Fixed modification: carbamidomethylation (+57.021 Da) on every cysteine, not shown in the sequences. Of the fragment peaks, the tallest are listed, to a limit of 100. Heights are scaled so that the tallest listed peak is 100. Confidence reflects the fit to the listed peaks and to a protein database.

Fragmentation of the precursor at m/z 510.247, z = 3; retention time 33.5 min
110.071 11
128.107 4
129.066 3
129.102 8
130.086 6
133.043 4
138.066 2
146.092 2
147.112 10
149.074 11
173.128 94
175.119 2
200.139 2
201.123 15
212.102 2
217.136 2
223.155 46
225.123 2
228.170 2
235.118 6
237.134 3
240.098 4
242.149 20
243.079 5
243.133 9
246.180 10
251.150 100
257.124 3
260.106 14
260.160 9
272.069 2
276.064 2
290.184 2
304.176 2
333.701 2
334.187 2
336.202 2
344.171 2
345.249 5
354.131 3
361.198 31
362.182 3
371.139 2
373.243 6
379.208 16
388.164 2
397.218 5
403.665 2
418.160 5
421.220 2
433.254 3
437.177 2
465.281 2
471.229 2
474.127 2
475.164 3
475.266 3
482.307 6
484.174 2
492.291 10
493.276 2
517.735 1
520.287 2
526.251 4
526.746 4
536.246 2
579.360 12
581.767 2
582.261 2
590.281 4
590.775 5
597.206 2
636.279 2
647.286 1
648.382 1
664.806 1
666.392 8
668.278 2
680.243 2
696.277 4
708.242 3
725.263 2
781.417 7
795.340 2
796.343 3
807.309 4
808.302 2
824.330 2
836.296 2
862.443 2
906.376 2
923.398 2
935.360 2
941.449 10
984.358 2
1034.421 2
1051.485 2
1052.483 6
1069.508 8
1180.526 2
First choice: SIMQQCDSPHVVK
Probability: 99%
Backbone bonds with an ion: 10 of 12
Source protein: Serine/threonine-protein kinase 4 (STK4, Q13043)
Protein's organism: Homo sapiens
Observed mass: 1527.719 Da
Order not shown by the fragments: S1-I2, M3-Q4
Annotated peaks: Imm-H 110.07 | y1-H2O 129.10 | y1-NH3 130.09 | Imm-C(cam) 133.04 | y1 147.11 | y3++ 173.13 | b2 201.12 | y2-H2O 228.17 | y2 246.18 | y5++ 290.18 | y6++ 333.70 | int(PHV) 334.19 | int(HVV) 336.20 | y3 345.25 | int(MQQ) 388.16 | int(SPHV) 421.22 | int(PHVV) 433.25 | int(DSPH) 437.18 | y4-NH3 465.28 | y8++ 471.23 | y4 482.31 | y9-H2O++ 526.25 | y9-NH3++ 526.75 | y5 579.36 | y10-H2O++ 590.28 | y10-NH3++ 590.78 | y6-H2O 648.38 | y11++ 664.81 | y6 666.39 | y7 781.42 | y8 941.45 | y9-NH3 1052.48 | y9 1069.51

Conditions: Organism of origin: Homo sapiens. Fragmentation = HCD.